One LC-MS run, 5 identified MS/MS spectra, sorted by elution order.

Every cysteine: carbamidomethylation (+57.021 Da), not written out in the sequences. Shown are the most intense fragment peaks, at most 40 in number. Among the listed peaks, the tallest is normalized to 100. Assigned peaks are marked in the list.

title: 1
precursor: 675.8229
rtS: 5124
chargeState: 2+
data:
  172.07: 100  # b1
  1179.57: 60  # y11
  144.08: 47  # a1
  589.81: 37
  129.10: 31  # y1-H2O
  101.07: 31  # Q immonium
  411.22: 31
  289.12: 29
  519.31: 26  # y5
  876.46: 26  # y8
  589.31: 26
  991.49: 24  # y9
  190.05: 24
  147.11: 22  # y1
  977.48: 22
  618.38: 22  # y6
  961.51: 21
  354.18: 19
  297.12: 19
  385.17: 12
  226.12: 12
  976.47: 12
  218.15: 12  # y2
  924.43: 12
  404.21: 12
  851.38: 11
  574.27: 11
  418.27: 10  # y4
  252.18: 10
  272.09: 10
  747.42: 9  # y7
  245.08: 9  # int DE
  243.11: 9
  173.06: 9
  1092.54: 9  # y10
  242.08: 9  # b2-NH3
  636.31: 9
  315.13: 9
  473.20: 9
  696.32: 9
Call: [Carbamyl]-QSTDEEVTSLAK
Conf.: 99%
Explained intensity: 54%
Backbone bonds with an ion: 10 of 11
Observed mass: 1349.631 Da

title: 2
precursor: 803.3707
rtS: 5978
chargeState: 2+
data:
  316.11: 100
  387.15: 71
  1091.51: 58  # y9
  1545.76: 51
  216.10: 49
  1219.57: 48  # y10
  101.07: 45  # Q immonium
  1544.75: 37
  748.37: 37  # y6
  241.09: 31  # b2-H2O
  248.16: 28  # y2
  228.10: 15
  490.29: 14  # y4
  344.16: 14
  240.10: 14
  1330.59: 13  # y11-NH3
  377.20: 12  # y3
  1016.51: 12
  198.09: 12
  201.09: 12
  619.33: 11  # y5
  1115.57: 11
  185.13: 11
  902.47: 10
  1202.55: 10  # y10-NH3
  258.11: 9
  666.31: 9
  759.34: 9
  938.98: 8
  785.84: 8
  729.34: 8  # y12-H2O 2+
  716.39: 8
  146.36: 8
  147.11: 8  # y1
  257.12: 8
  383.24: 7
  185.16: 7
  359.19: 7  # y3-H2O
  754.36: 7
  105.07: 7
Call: [Carbamyl]-SQQQDDIEELETK
Conf.: 90%
Explained intensity: 39%
Backbone bonds with an ion: 8 of 12
Observed mass: 1604.727 Da

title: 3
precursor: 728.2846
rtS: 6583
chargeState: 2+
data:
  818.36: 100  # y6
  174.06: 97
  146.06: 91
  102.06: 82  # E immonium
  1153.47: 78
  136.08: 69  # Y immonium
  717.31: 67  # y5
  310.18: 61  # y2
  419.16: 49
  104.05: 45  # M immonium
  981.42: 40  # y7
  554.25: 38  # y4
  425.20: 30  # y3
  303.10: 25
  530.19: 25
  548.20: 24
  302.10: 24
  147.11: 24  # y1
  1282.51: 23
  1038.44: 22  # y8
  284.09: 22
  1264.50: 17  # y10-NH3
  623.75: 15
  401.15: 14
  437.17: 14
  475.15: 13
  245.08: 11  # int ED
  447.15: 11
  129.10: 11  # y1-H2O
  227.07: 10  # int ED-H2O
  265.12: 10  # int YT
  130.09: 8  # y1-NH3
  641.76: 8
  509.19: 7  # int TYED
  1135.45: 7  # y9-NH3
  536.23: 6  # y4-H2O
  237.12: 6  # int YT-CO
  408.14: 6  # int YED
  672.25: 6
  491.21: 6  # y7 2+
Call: [Carbamyl]-MENGYTYEDYK
Conf.: 90%
Explained intensity: 56%
Backbone bonds with an ion: 8 of 10
Observed mass: 1454.555 Da

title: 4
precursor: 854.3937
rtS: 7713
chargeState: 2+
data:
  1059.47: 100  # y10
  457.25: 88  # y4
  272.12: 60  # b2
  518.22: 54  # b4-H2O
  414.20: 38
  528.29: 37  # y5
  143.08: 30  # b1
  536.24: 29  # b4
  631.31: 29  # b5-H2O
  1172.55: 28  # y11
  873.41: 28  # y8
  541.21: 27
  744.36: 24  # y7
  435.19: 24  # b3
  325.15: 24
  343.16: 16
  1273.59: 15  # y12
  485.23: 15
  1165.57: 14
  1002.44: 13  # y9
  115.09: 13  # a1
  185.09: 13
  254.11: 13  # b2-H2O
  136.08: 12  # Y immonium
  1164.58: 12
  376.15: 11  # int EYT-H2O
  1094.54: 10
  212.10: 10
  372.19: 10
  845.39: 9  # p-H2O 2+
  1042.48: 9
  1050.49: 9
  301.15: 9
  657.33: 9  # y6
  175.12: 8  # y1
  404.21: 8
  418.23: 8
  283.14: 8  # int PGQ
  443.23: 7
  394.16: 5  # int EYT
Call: [Carbamyl]-VEYTLGEESEAPGQR
Conf.: 99%
Explained intensity: 73%
Backbone bonds with an ion: 12 of 14
Observed mass: 1706.773 Da

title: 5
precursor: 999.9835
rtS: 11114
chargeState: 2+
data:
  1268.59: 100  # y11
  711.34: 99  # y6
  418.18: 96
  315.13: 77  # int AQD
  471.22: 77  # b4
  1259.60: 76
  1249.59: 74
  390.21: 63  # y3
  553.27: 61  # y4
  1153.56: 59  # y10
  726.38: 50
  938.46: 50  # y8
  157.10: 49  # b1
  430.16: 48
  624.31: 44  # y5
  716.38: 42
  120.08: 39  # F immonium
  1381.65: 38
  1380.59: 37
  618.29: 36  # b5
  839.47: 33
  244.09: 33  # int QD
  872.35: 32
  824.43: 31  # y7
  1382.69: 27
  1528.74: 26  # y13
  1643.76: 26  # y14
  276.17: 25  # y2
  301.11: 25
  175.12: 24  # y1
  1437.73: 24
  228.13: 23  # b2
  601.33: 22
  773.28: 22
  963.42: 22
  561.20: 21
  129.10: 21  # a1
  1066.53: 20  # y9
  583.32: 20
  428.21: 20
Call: [Carbamyl]-LAQDFLDSQNLSAYNTR
Conf.: 99%
Explained intensity: 57%
Backbone bonds with an ion: 16 of 16
Observed mass: 1997.952 Da

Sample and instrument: Sample source (organism): Homo sapiens. Sample conditions: material: cells; strain: 143B.TK- and its rho0 derivative (mixed); method: SILAC labelling, Q Exactive; silac mix: rho0 cells versus parental 143B.TK- cells. Proteolysis was carried out with trypsin. Fragmentation = HCD.